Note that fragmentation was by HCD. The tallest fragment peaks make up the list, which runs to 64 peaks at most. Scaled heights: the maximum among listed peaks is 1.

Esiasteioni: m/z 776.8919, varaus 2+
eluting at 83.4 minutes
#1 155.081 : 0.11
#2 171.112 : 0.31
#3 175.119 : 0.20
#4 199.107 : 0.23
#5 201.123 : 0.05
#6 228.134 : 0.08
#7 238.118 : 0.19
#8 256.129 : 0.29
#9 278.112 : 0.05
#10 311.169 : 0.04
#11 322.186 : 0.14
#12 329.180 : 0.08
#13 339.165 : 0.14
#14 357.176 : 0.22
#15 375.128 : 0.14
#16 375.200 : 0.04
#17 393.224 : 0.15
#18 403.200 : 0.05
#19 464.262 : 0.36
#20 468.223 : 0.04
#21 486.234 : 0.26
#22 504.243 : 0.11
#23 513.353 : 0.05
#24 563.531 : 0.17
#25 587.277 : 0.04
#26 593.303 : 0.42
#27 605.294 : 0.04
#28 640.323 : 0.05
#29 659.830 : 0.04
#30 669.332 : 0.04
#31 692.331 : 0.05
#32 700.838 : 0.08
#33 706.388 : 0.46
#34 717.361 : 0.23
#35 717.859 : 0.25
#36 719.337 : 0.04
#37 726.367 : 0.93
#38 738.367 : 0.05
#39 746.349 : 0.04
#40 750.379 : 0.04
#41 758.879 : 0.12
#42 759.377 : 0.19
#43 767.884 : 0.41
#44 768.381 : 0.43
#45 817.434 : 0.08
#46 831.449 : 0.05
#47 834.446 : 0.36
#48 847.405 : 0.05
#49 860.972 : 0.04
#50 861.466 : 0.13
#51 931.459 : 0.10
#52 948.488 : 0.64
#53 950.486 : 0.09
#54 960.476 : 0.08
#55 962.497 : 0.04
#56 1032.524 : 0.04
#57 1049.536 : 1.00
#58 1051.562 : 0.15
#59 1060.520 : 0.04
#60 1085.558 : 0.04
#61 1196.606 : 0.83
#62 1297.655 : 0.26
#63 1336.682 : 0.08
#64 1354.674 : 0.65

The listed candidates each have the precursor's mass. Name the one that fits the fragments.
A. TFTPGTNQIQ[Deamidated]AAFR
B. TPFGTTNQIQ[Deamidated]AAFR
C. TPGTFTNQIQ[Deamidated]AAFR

It is C, TPGTFTNQIQ[Deamidated]AAFR.

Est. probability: 99%
Interpreted peaks: y1 at 175.119 | y2 at 322.186 | y3 at 393.224 | y4 at 464.262 | y5 at 593.303 | y6 at 706.388 | y7 at 834.446 | y8 at 948.488 | y9 at 1049.536 | y10 at 1196.606 | y11 at 1297.655 | y12 at 1354.674 | y13 2+ at 726.367 | b2 at 199.107 | b3 at 256.129 | b4 at 357.176 | b5 at 504.243 | b6 at 605.294 | b7 at 719.337 | b9 at 960.476 | y8-NH3 at 931.459 | y11-H2O 2+ at 640.323 | y12-NH3 2+ at 669.332 | y13-H2O 2+ at 717.361 | y13-NH3 2+ at 717.859 | b3-H2O at 238.118 | b4-H2O at 339.165 | b5-H2O at 486.234 | b6-H2O at 587.277 | a2 at 171.112 | a3 at 228.134 | a4 at 329.180 | prec-H2O 2+ at 767.884 | prec-NH3 2+ at 768.381 | internal PG at 155.081 | internal PGTF at 403.200